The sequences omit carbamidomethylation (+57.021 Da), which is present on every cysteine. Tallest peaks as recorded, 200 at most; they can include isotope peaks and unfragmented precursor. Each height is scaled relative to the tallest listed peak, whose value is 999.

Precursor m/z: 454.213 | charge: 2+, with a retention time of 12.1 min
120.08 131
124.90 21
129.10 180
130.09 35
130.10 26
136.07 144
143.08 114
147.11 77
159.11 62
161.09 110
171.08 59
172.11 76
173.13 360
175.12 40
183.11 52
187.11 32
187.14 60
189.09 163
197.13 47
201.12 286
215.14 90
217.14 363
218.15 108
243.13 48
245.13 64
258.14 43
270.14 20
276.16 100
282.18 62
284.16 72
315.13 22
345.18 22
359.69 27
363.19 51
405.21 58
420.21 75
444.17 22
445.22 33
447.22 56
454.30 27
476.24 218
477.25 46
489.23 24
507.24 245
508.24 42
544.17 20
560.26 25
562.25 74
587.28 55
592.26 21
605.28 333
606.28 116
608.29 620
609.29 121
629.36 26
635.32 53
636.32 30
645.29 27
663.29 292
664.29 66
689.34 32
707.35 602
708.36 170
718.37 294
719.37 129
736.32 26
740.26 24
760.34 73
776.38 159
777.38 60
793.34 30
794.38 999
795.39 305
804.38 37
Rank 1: MLTDGGDAK 0.99
Mods: none | Monoisotopic mass: 906.4117 Da | Bonds covered: 6 of 8 | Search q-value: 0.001 | Protein match: Structural maintenance of chromosomes protein 4 (smc-4, Q20060) | Residues: 1239-1247 | Organism: Caenorhabditis elegans | Observed mass: 906.411 Da | Residues whose order the peaks leave open: G5-D7
Fragment matches: 147.11: y(1); 218.15: y(2); 447.22: y(5); 562.25: y(6); 663.29: y(7); 776.38: y(8); 245.13: b(2); 129.10: y(1)-H2O; 130.09: y(1)-NH3; 201.12: y(2)-NH3; 217.14: a(2); 130.10: y(1)-H2O iso1; 664.29: y(7) iso1; 777.38: y(8) iso1

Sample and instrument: Sample species: Caenorhabditis elegans. Recorded for this sample: material: embryos; treatment: heat stress (26 °C); extract: GFP-Trap immunoprecipitation. Digestion: trypsin. Acquisition details: instrument Orbitrap Exploris 480, fragmentation HCD.